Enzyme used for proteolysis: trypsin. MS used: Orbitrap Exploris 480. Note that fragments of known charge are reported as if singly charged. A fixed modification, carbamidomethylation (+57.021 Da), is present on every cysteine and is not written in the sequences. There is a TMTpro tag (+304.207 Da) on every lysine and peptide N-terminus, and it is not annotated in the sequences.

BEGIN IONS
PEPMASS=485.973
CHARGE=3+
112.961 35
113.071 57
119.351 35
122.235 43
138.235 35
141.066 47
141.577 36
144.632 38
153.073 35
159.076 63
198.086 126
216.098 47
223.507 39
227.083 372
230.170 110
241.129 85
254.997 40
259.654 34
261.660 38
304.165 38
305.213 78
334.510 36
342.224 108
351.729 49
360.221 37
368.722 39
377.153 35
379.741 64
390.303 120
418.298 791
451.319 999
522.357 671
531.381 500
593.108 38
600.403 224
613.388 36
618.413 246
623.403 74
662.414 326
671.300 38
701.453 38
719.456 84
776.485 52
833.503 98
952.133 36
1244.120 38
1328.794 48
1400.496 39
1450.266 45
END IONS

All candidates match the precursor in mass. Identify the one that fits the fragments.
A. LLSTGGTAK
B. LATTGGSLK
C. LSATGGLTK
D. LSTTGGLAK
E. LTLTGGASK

Answer: A
Matched b and y fragment ions: 9 for A, 2 for B, 2 for C, 3 for D and 2 for E.

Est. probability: 99%
Peaks accounted for: 141.066 is int(TG-H2O), 159.076 is int(TG), 198.086 is int(TGG-H2O), 216.098 is int(TGG), 305.213 is tag ion, 360.221 is y5-H2O^2, 390.303 is a1, 418.298 is b1, 451.319 is y1, 522.357 is y2, 531.381 is b2, 600.403 is b3-H2O, 618.413 is b3, 623.403 is y3, 662.414 is y4-H2O, 701.453 is b4-H2O, 719.456 is b4, 776.485 is b5, 833.503 is b6